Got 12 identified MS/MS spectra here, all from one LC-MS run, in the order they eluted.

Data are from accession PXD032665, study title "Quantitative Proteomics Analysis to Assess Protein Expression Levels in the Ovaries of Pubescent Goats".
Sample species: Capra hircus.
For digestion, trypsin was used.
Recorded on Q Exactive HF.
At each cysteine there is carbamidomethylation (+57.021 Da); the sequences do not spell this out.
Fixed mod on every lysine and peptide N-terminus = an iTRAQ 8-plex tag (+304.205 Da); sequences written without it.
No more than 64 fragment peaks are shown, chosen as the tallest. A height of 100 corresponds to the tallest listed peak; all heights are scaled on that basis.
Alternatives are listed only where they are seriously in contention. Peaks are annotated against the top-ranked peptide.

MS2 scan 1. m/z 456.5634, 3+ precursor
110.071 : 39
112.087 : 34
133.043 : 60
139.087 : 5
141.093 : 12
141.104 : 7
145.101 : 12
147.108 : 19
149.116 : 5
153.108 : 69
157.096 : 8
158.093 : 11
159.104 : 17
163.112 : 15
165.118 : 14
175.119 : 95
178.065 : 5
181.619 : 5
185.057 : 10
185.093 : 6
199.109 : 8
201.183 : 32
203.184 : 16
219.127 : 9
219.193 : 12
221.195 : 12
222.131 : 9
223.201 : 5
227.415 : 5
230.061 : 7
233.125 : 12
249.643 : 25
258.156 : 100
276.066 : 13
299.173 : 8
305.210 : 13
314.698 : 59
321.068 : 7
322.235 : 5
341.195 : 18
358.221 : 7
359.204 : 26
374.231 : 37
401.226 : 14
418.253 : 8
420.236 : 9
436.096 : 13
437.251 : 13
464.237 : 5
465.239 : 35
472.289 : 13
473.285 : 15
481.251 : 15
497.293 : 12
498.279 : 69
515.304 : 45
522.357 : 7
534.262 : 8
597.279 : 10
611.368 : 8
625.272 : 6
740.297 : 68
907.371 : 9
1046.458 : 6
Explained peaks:
| m/z | ion |
|---|---|
| 175.119 | y1 +R |
| 418.253 | y3 +SR |
| 515.304 | y4 +P |
| 258.156 | y4(2+) |
| 314.698 | y5(2+) +I |
| 465.239 | b1 +C |
| 625.272 | b2 +C |
| 740.297 | b3 +D |
| 597.279 | b7(2+) |
| 158.093 | y1-17 |
| 401.226 | y3-17 |
| 497.293 | y4-18 |
| 498.279 | y4-17 |
| 249.643 | y4-17(2+) |
| 611.368 | y5-17 |
| 437.251 | a1 |
| 157.096 | int PS-28 |
| 185.093 | int PS |
| 276.066 | int CD |
| 341.195 | int PSR |
| 112.087 | immonium R-17 |
| 133.043 | immonium C(cam) |
| 305.210 | cleaved tag |
Rank 1: CCDIPSRR [confident, 99%]
Error: -5.0 ppm
Explained intensity: 57%
Cleavages seen: 6 of 7
Residues whose order the peaks leave open: S6-R7

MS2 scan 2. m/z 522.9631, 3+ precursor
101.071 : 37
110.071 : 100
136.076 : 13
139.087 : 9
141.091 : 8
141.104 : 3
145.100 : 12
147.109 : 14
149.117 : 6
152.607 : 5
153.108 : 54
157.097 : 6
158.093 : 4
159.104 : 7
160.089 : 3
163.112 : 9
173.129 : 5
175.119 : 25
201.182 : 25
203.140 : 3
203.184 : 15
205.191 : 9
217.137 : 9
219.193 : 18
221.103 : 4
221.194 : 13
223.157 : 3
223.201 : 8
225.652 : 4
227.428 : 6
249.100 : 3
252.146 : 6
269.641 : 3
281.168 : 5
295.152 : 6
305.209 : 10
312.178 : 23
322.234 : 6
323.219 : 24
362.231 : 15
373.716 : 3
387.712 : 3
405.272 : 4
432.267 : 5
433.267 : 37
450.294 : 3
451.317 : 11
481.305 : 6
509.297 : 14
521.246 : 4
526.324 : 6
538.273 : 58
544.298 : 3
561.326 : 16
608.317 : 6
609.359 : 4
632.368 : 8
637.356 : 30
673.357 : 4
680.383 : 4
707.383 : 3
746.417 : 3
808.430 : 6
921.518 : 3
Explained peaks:
| m/z | ion |
|---|---|
| 451.317 | y1 +K |
| 680.383 | y3 +ND |
| 362.231 | b1 +G |
| 509.297 | b2 +F |
| 637.356 | b3 +Q |
| 387.712 | b4(2+) +H |
| 481.305 | a2 |
| 609.359 | a3 |
| 101.071 | immonium Q |
| 110.071 | immonium H |
| 305.209 | cleaved tag |
Rank 1: GFQHINDK [probable, 95%]
Error: -6.4 ppm
Explained intensity: 30%
Cleavages seen: 6 of 7
Residues whose order the peaks leave open: N6-D7

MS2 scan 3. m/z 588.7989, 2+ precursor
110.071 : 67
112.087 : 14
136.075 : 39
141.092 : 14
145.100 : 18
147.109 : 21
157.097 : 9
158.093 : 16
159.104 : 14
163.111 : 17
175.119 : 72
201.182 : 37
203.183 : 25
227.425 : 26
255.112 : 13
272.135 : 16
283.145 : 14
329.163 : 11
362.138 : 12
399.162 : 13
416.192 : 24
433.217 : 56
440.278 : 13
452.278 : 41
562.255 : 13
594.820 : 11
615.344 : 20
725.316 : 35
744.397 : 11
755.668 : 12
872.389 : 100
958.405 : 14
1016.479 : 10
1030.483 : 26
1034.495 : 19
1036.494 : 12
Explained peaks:
| m/z | ion |
|---|---|
| 175.119 | y1 +R |
| 433.217 | y4 +SGN |
| 562.255 | y5 +E |
| 725.316 | y6 +Y |
| 452.278 | b1 +F |
| 615.344 | b2 +Y |
| 744.397 | b3 +E |
| 158.093 | y1-17 |
| 272.135 | y2-17 |
| 329.163 | y3-17 |
| 416.192 | y4-17 |
| 112.087 | immonium R-17 |
| 136.075 | immonium Y |
Rank 1: FYESGNR [probable, 90%]
Error: -3.9 ppm
Explained intensity: 42%
Cleavages seen: 4 of 6
Residues whose order the peaks leave open: S4-N6

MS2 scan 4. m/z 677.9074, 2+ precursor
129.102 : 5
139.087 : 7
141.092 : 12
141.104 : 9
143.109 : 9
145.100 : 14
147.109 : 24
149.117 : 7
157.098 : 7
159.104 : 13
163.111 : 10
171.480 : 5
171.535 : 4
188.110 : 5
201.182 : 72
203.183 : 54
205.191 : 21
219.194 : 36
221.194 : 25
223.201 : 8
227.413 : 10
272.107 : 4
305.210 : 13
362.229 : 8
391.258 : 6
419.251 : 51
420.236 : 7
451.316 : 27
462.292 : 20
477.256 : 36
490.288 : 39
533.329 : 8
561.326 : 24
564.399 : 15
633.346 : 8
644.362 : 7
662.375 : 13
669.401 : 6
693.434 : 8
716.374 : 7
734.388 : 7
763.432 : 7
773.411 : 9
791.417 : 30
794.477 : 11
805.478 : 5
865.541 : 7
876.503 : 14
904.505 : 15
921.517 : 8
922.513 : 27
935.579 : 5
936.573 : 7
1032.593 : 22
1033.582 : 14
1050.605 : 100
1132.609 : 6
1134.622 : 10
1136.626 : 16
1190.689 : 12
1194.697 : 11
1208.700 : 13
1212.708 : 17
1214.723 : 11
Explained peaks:
| m/z | ion |
|---|---|
| 451.316 | y1 +K |
| 564.399 | y2 +L |
| 693.434 | y3 +E |
| 794.477 | y4 +T |
| 865.541 | y5 +A |
| 936.573 | y6 +A |
| 419.251 | b1 +N |
| 490.288 | b2 +A |
| 561.326 | b3 +A |
| 662.375 | b4 +T |
| 791.417 | b5 +E |
| 904.505 | b6 +L |
| 644.362 | b4-18 |
| 773.411 | b5-18 |
| 391.258 | a1 |
| 462.292 | a2 |
| 533.329 | a3 |
| 876.503 | a6 |
| 669.401 | precursor-17(2+) |
| 305.210 | cleaved tag |
Rank 1: NAATELK [confident, 99%]
Error: -5.5 ppm
Explained intensity: 31%
Cleavages seen: 6 of 6
Residues whose order the peaks leave open: none

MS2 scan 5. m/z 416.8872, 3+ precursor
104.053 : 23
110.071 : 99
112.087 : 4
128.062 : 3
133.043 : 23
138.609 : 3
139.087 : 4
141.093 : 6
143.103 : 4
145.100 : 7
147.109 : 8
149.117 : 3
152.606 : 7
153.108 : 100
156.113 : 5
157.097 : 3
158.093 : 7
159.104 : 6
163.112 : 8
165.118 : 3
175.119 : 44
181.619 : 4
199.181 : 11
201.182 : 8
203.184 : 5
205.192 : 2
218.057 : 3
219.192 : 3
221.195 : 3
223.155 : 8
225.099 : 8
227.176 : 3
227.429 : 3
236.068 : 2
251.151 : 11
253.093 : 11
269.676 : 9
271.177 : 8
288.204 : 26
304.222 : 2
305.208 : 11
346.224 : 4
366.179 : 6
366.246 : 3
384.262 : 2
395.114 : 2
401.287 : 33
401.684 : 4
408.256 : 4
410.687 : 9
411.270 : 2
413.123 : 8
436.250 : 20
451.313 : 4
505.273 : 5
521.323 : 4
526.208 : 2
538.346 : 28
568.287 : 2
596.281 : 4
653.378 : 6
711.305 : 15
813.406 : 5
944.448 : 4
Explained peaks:
| m/z | ion |
|---|---|
| 175.119 | y1 +R |
| 288.204 | y2 +I |
| 401.287 | y3 +L |
| 538.346 | y4 +H |
| 269.676 | y4(2+) |
| 653.378 | y5 +D |
| 813.406 | y6 +C |
| 436.250 | b1 +M |
| 596.281 | b2 +C |
| 711.305 | b3 +D |
| 158.093 | y1-17 |
| 271.177 | y2-17 |
| 384.262 | y3-17 |
| 521.323 | y4-17 |
| 408.256 | a1 |
| 568.287 | a2 |
| 199.181 | int LI-28 |
| 223.155 | int HL-28 |
| 225.099 | int DH-28 |
| 227.176 | int LI |
| 251.151 | int HL |
| 253.093 | int DH |
| 366.179 | int DHL |
| 413.123 | int CDH |
| 526.208 | int CDHL |
| 104.053 | immonium M |
| 110.071 | immonium H |
| 112.087 | immonium R-17 |
| 133.043 | immonium C(cam) |
Rank 1: MCDHLIR [confident, 99%]
Error: -1.9 ppm
Explained intensity: 64%
Cleavages seen: 6 of 6
Protein's organism: Capra hircus
Residues whose order the peaks leave open: none

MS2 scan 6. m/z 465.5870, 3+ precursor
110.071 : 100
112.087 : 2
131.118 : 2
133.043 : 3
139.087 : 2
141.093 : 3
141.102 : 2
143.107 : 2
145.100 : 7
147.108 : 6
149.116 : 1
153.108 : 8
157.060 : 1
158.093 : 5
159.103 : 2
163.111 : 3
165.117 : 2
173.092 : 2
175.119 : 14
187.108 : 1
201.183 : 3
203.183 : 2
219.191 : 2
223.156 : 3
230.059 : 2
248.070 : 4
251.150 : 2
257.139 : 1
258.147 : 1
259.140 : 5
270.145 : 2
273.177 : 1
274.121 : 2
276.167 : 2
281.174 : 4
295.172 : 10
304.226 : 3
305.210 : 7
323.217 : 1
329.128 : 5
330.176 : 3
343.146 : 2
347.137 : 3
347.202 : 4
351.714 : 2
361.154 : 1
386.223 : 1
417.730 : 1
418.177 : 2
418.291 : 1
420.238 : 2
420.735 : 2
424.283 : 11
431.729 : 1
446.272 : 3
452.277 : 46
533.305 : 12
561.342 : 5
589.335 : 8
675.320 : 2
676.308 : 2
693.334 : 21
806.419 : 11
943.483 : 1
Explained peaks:
| m/z | ion |
|---|---|
| 175.119 | y1 +R |
| 276.167 | y2 +T |
| 347.202 | y3 +A |
| 446.272 | y4 +V |
| 533.305 | y5 +S |
| 693.334 | y6 +C |
| 806.419 | y7 +L |
| 943.483 | y8 +H |
| 452.277 | b1 +F |
| 589.335 | b2 +H |
| 295.172 | b2(2+) |
| 351.714 | b3(2+) +L |
| 431.729 | b4(2+) +C |
| 158.093 | y1-17 |
| 259.140 | y2-17 |
| 330.176 | y3-17 |
| 258.147 | y5-18(2+) |
| 675.320 | y6-18 |
| 676.308 | y6-17 |
| 424.283 | a1 |
| 561.342 | a2 |
| 173.092 | int AT |
| 187.108 | int SV |
| 223.156 | int HL-28 |
| 230.059 | int CS-18 |
| 248.070 | int CS |
| 251.150 | int HL |
| 274.121 | int LC |
| 329.128 | int CSV-18 |
| 343.146 | int LCS-18 |
| 347.137 | int CSV |
| 361.154 | int LCS |
| 418.177 | int CSVA |
| 110.071 | immonium H |
| 112.087 | immonium R-17 |
| 133.043 | immonium C(cam) |
| 305.210 | cleaved tag |
Rank 1: FHLCSVATR [confident, 99%]
Error: -3.7 ppm
Explained intensity: 82%
Cleavages seen: 8 of 8
Residues whose order the peaks leave open: none

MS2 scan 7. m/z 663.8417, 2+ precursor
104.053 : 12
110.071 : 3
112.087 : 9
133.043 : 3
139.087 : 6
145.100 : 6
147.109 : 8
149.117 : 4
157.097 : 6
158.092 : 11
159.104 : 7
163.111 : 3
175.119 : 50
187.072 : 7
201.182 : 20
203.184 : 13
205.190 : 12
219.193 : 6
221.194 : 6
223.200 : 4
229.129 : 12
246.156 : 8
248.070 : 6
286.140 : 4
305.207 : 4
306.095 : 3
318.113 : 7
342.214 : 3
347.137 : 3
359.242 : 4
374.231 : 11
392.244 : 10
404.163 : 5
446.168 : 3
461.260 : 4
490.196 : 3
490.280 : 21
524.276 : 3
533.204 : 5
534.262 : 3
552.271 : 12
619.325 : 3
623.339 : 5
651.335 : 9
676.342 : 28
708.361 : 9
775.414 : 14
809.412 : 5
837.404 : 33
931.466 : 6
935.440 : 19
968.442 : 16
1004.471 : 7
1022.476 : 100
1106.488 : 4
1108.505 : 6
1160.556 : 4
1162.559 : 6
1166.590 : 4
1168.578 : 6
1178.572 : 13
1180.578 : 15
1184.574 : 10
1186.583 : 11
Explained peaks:
| m/z | ion |
|---|---|
| 175.119 | y1 +R |
| 246.156 | y2 +A |
| 359.242 | y3 +L |
| 490.280 | y4 +M |
| 619.325 | y5 +E |
| 676.342 | y6 +G |
| 775.414 | y7 +V |
| 935.440 | y8 +C |
| 392.244 | b1 +S |
| 552.271 | b2 +C |
| 651.335 | b3 +V |
| 708.361 | b4 +G |
| 837.404 | b5 +E |
| 968.442 | b6 +M |
| 158.092 | y1-17 |
| 229.129 | y2-17 |
| 342.214 | y3-17 |
| 534.262 | b2-18 |
| 524.276 | a2 |
| 623.339 | a3 |
| 809.412 | a5 |
| 157.097 | int VG |
| 187.072 | int GE |
| 286.140 | int VGE |
| 318.113 | int GEM |
| 446.168 | int CVGE |
| 104.053 | immonium M |
| 112.087 | immonium R-17 |
| 133.043 | immonium C(cam) |
Rank 1: SCVGEMLAR [confident, 99%]
Error: -3.8 ppm
Explained intensity: 50%
Cleavages seen: 8 of 8
Residues whose order the peaks leave open: none

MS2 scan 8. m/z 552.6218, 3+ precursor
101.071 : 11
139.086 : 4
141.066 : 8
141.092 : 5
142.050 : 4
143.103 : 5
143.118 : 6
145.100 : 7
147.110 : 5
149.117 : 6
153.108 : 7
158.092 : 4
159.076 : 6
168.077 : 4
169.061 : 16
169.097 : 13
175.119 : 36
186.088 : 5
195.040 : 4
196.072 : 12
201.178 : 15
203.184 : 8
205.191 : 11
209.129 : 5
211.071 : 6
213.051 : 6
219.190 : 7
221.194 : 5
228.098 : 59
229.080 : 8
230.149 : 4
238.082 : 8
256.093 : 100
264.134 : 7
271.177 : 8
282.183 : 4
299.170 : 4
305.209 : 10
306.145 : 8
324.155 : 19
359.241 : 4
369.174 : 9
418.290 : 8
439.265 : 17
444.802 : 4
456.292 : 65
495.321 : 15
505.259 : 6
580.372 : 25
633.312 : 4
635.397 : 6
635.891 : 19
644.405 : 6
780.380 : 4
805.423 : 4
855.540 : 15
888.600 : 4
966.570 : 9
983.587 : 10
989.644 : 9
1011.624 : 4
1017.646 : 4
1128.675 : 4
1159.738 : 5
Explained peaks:
| m/z | ion |
|---|---|
| 175.119 | y1 +R |
| 505.259 | y4 +CVA |
| 633.312 | y5 +Q |
| 780.380 | y6 +F |
| 418.290 | b1 +L |
| 805.423 | b5 |
| 158.092 | y1-17 |
| 101.071 | immonium Q |
Rank 1: LQDSGAFQCVAR [probable, 90%]
Error: +1.9 ppm
Explained intensity: 11%
Cleavages seen: 6 of 11
Protein's organism: Capra hircus
Residues whose order the peaks leave open: Q2-G5, C9-A11

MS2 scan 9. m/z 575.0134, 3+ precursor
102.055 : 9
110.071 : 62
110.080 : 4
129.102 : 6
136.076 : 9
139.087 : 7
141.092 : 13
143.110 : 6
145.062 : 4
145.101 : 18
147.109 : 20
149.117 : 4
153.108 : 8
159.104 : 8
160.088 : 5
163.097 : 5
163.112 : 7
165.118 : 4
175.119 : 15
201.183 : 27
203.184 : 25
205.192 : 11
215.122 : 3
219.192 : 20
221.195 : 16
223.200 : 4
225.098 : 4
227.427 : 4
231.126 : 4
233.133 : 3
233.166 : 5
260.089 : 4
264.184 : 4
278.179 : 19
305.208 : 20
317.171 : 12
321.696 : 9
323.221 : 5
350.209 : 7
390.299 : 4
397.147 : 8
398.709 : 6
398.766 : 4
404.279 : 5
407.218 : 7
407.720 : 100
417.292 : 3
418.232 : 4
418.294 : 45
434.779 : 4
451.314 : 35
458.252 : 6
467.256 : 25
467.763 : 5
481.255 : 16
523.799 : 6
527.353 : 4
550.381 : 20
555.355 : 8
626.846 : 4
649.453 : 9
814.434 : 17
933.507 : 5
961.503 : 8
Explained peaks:
| m/z | ion |
|---|---|
| 451.314 | y1 +K |
| 550.381 | y2 +V |
| 649.453 | y3 +V |
| 418.294 | b1 +I |
| 555.355 | b2 +H |
| 278.179 | b2(2+) |
| 321.696 | b3(2+) +S |
| 350.209 | b4(2+) +G |
| 814.434 | b5 +D |
| 407.720 | b5(2+) |
| 961.503 | b6 +F |
| 481.255 | b6(2+) |
| 398.709 | b5-18(2+) |
| 390.299 | a1 |
| 527.353 | a2 |
| 933.507 | a6 |
| 145.062 | int SG |
| 225.098 | int HS |
| 260.089 | int SGD |
| 397.147 | int HSGD |
| 110.071 | immonium H |
Rank 1: IHSGDFIVVK [confident, 99%]
Error: -6.1 ppm
Explained intensity: 51%
Cleavages seen: 9 of 9
Protein's organism: Capra hircus
Residues whose order the peaks leave open: none

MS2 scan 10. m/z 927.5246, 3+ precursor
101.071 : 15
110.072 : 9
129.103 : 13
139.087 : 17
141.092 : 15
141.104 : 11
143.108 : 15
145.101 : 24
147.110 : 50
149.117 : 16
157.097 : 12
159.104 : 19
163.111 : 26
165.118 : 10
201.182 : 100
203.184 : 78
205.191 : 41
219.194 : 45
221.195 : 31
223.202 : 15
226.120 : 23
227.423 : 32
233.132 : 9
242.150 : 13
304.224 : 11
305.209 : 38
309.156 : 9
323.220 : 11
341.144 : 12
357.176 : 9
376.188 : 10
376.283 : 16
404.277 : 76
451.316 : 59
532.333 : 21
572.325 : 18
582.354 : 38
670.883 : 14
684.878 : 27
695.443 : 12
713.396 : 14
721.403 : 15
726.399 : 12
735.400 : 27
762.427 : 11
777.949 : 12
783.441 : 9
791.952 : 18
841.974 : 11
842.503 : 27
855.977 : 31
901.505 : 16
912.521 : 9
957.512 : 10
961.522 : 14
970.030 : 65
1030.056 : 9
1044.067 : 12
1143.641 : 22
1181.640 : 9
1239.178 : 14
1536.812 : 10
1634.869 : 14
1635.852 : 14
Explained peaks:
| m/z | ion |
|---|---|
| 451.316 | y1 +K |
| 582.354 | y2 +M |
| 695.443 | y3 +L |
| 842.503 | y4 +F |
| 404.277 | b1 +V |
| 532.333 | b2 +Q |
| 762.427 | b4 +TE |
| 1143.641 | b7 +RPQ |
| 572.325 | b7(2+) |
| 684.878 | b9(2+) +PQ |
| 735.400 | b10(2+) +T |
| 791.952 | b11(2+) +L |
| 855.977 | b12(2+) +Q |
| 912.521 | b13(2+) +L |
| 970.030 | b14(2+) +D |
| 1181.640 | y7-17 |
| 901.505 | b5-17 |
| 726.399 | b10-18(2+) |
| 783.441 | b11-17(2+) |
| 961.522 | b14-17(2+) |
| 376.283 | a1 |
| 357.176 | int QLD |
| 376.188 | int LDF |
| 101.071 | immonium Q |
| 305.209 | cleaved tag |
Rank 1: VQTERPQPQTLQLDFLMK [confident, 99%]
Error: +0.1 ppm
Explained intensity: 43%
Cleavages seen: 13 of 17
Protein's organism: Capra hircus
Residues whose order the peaks leave open: T3-E4, R5-Q7, P8-Q9

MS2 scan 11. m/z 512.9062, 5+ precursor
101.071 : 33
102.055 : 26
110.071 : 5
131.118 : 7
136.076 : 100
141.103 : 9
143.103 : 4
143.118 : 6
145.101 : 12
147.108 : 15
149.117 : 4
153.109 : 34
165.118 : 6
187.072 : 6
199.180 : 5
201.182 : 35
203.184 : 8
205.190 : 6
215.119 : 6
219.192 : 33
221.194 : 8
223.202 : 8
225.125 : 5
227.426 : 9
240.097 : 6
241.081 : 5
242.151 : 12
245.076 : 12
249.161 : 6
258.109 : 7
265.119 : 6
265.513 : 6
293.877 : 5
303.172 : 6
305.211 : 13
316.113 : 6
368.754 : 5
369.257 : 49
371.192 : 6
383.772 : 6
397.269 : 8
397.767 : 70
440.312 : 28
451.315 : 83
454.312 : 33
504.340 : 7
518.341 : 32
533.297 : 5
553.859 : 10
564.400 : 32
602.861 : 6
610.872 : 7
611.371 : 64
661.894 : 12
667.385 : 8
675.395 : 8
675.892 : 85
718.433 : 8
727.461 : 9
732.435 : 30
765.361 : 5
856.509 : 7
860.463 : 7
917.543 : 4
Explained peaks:
| m/z | ion |
|---|---|
| 451.315 | y1 +K |
| 564.400 | y2 +L |
| 727.461 | y3 +Y |
| 856.509 | y4 +E |
| 369.257 | b1(2+) +K |
| 397.767 | b2(2+) +G |
| 454.312 | b3(2+) +I |
| 518.341 | b4(2+) +Q |
| 553.859 | b5(2+) +A |
| 611.371 | b6(2+) +D |
| 675.892 | b7(2+) +E |
| 732.435 | b8(2+) +I |
| 602.861 | b6-17(2+) |
| 667.385 | b7-17(2+) |
| 187.072 | int AD |
| 240.097 | int QE-18 |
| 242.151 | int IQ |
| 245.076 | int DE |
| 258.109 | int QE |
| 316.113 | int ADE |
| 371.192 | int LQE |
| 101.071 | immonium Q |
| 102.055 | immonium E |
| 136.076 | immonium Y |
| 305.211 | cleaved tag |
Rank 1: KGIQADEILQEYLK [confident, 99%]
Error: -3.7 ppm
Explained intensity: 67%
Cleavages seen: 12 of 13
Protein's organism: Capra hircus
Residues whose order the peaks leave open: L9-Q10

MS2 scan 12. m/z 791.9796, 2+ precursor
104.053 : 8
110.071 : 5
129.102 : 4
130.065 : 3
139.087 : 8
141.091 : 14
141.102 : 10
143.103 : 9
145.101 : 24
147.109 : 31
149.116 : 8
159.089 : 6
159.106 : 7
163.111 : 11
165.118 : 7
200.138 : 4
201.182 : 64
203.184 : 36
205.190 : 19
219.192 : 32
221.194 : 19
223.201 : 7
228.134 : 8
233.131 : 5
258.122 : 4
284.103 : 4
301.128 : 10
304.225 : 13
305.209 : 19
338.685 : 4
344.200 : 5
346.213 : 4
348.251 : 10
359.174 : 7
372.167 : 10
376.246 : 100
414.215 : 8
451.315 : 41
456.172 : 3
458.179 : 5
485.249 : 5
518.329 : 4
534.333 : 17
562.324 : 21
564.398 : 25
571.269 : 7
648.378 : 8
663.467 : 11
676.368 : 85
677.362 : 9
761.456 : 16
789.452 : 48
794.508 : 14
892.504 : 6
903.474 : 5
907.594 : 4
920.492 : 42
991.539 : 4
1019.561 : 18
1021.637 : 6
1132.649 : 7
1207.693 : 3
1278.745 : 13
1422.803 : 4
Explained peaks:
| m/z | ion |
|---|---|
| 451.315 | y1 +K |
| 564.398 | y2 +L |
| 663.467 | y3 +V |
| 794.508 | y4 +M |
| 907.594 | y5 +I |
| 1021.637 | y6 +N |
| 376.246 | b1 +A |
| 562.324 | b2 +W |
| 676.368 | b3 +N |
| 789.452 | b4 +I |
| 920.492 | b5 +M |
| 1019.561 | b6 +V |
| 1132.649 | b7 +L |
| 903.474 | b5-17 |
| 348.251 | a1 |
| 534.333 | a2 |
| 648.378 | a3 |
| 761.456 | a4 |
| 200.138 | int NI-28 |
| 228.134 | int NI |
| 301.128 | int WN |
| 344.200 | int IMV |
| 359.174 | int NIM |
| 104.053 | immonium M |
| 159.089 | immonium W |
| 305.209 | cleaved tag |
Rank 1: AWNIMVLK [confident, 99%]
Error: -5.0 ppm
Explained intensity: 56%
Cleavages seen: 7 of 7
Residues whose order the peaks leave open: none